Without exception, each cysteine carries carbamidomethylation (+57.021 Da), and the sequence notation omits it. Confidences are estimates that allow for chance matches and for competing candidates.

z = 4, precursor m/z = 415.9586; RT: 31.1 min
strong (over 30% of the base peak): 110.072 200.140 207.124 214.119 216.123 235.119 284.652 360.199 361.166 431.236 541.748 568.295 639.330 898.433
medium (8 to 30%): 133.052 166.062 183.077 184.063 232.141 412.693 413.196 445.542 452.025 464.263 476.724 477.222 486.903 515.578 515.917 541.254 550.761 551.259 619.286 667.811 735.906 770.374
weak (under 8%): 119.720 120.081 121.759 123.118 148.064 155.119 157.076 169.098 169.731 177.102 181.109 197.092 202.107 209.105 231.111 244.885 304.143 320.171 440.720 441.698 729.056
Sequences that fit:
1. VNIPHWQM[+15.9949]AHAQGR, 0.70
2. VNIPHW[+15.9949]QMAHAQGR, 0.25
The doubt is over which residue is modified.
Observed mass: 1659.805 Da
Peak identities for the leading candidate:
110.072: H immonium
181.109: int AH-CO
197.092: b2-NH3
207.124: int PH-CO
209.105: int AH
214.119: b2
216.123: y4 2+
232.141: y2
235.119: int PH
284.652: y5 2+
320.171: y6 2+
360.199: y3
413.196: y10 3+
431.236: y4
445.542: y11 3+
477.222: b12 3+
550.761: y9 2+
551.259: y5-NH3
568.295: y5
619.286: y10 2+
639.330: y6
667.811: y11 2+

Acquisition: Species sampled: Homo sapiens. The proteins were cleaved with trypsin. Note that fragmentation was by HCD.